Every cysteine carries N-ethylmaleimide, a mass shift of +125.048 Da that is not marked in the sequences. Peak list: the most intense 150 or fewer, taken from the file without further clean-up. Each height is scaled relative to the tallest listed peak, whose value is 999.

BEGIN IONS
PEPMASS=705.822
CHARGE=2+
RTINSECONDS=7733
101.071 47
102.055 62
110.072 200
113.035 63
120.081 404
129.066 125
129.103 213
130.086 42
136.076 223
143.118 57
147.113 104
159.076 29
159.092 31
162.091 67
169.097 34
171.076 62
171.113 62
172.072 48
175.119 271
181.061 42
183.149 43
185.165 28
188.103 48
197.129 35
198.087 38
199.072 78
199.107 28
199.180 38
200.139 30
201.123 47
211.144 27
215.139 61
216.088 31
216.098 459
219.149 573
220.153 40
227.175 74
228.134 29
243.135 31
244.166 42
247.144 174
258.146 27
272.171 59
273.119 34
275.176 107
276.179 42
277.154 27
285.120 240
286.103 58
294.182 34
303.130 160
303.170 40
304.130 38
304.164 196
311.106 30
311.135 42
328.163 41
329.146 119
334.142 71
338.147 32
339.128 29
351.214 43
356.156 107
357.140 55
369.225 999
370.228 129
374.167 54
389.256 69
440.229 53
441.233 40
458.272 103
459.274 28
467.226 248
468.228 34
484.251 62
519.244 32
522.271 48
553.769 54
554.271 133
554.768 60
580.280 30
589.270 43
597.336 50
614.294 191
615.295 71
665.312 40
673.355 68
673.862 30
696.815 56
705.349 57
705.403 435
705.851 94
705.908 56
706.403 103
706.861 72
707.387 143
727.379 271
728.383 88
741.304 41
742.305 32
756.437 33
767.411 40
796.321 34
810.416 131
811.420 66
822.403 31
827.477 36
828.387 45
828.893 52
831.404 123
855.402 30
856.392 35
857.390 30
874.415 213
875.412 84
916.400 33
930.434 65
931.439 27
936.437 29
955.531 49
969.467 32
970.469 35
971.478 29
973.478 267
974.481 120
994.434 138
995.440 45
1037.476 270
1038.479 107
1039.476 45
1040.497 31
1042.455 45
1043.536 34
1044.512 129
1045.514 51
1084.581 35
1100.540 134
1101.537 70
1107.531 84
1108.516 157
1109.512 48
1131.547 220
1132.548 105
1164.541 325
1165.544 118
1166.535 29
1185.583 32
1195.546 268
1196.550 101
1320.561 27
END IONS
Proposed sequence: TNSAYM(ox)LFYER
Estimated confidence: 99%
Modified residues: oxidation on M6
Chemical formula: C63H91N15O20S
Monoisotopic mass: 1409.6286 Da
Matched intensity: 42%
Neutral mass: 1409.629 Da
Residues whose order the peaks leave open: T1-N2
Ions assigned: 102.055: imm(E); 120.081: imm(F); 136.076: imm(Y); 175.119: y1; 188.103: a2; 198.087: b2-H2O; 199.072: b2-NH3; 216.098: b2; 273.119: internal-NSA; 285.120: b3-H2O; 286.103: b3-NH3; 303.130: b3; 304.130: b3 isotope; 304.164: y2; 356.156: b4-H2O; 357.140: b4-NH3; 374.167: b4; 467.226: y3; 468.228: y3 isotope; 519.244: y7²⁺; 589.270: y9-H2O²⁺; 614.294: y4; 615.295: y4 isotope; 696.815: parent-H2O²⁺; 727.379: y5; 728.383: y5 isotope; 810.416: y6-CH4SO; 811.420: y6-CH4SO isotope; 874.415: y6; 875.412: y6 isotope; 973.478: y7-CH4SO; 974.481: y7-CH4SO isotope; 1037.476: y7; 1038.479: y7 isotope; 1039.476: y7 2nd isotope; 1044.512: y8-CH4SO; 1045.514: y8-CH4SO isotope; 1108.516: y8; 1109.512: y8 isotope; 1131.547: y9-CH4SO; 1132.548: y9-CH4SO isotope; 1195.546: y9; 1196.550: y9 isotope

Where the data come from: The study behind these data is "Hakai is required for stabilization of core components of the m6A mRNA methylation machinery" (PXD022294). The sample under study is from Drosophila melanogaster. Experimental condition: strain: S2R+; material: cells; genotype: control knockdown (lacZ dsRNA). Proteolysis was carried out with trypsin. Spectra from Q Exactive Plus, fragmentation method HCD.